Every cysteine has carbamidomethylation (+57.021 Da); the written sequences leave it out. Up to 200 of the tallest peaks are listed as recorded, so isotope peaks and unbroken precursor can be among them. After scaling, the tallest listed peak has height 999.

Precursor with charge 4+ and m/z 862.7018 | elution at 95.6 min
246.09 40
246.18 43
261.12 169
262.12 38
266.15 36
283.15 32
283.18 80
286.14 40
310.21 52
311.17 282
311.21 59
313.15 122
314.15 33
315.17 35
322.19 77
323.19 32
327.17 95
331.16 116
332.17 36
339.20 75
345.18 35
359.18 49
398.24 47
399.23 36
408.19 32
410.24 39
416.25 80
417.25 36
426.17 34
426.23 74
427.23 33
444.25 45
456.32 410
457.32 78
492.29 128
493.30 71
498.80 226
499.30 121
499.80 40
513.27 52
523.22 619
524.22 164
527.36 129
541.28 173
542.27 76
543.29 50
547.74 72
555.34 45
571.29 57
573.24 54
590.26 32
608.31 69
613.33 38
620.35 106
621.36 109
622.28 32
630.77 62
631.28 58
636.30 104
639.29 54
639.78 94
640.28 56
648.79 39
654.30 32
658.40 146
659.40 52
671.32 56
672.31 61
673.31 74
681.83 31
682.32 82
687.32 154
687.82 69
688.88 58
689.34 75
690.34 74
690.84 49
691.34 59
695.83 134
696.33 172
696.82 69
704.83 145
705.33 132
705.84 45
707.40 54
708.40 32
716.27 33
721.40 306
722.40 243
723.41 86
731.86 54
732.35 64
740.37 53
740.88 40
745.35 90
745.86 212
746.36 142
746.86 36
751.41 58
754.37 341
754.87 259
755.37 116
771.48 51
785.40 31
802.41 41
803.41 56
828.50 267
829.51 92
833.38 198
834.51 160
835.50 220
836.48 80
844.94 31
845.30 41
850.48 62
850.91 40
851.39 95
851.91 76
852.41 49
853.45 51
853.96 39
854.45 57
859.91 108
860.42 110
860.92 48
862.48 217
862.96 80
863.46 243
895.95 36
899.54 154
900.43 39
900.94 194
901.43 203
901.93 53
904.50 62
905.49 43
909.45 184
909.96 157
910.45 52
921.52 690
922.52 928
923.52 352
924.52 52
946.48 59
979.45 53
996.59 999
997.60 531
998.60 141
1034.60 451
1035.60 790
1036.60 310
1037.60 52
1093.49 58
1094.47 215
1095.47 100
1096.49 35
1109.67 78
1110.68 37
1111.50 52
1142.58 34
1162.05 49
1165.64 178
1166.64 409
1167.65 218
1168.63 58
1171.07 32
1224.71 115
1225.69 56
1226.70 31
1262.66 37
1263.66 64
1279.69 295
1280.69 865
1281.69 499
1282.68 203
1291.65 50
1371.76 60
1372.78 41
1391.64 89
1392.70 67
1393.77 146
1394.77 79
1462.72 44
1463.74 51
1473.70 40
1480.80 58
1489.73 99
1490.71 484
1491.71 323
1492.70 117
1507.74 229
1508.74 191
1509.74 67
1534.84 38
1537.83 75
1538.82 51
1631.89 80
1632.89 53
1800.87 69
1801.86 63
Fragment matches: y2 246.18; y4 456.32; y5 527.36; y6 658.40; y7 771.48; y8 828.50; y9 899.54; y10 996.59; y10(2+) 498.80; y11 1109.67; y11(2+) 555.34; y12 1224.71; y13 1371.76; y14 1534.84; b9 979.45; b10 1094.47; b10(2+) 547.74; b12(2+) 639.78; b13 1391.64; b13(2+) 696.33; b14 1490.71; b14(2+) 745.86; b16(2+) 851.39; b17 1800.87; b17(2+) 900.94; y22-18(2+) 1168.63; b12-18(2+) 630.77; b13-18(2+) 687.32; a14 1462.72; internal LVP 310.21; internal VPN 311.17; internal NVP(+15.99) 327.17; internal LPAG 339.20; internal VPNV 410.24; internal YFD 426.17; y4 M+1 457.32; y10(2+) M+1 499.30; b12-18(2+) M+1 631.28; b12(2+) M+1 640.28; y6 M+1 659.40; b13-18(2+) M+1 687.82; b13(2+) M+1 696.82; b14(2+) M+1 746.36; b14(2+) M+2 746.86; y8 M+1 829.51; y10 M+1 997.60; y10 M+2 998.60; b10 M+1 1095.47; y11 M+1 1110.68; y13 M+1 1372.78; b14 M+1 1491.71; b14 M+2 1492.70; b17 M+1 1801.86
Call: (-17.03)-QGPPHINHDDPSLVPNVP(+15.99)YFDLPAGLMAPLVK, 0.85
Mods: cyclisation to pyroglutamate on the N-terminus and oxidation on P18 | Calculated mass: 3446.7333 Da | Share of listed intensity explained: 30% | Protein: Calcium homeostasis endoplasmic reticulum protein (CHERP, Q8IWX8) | Location: 629-660 | Observed mass: 3446.778 Da | Order taken from the database: Q1-D9, P11-S12, P15-N16, P29-L30, V31-K32

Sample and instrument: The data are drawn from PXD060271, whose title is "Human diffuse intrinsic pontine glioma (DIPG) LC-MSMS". Material from Homo sapiens was analysed. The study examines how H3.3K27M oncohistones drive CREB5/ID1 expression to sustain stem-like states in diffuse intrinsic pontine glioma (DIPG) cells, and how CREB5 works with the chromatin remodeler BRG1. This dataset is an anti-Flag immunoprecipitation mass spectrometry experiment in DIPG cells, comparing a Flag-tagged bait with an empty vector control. The sample: material: cells; extract: anti-Flag immunoprecipitation. The sample was digested using trypsin. Run on Q Exactive HF, fragmented with HCD.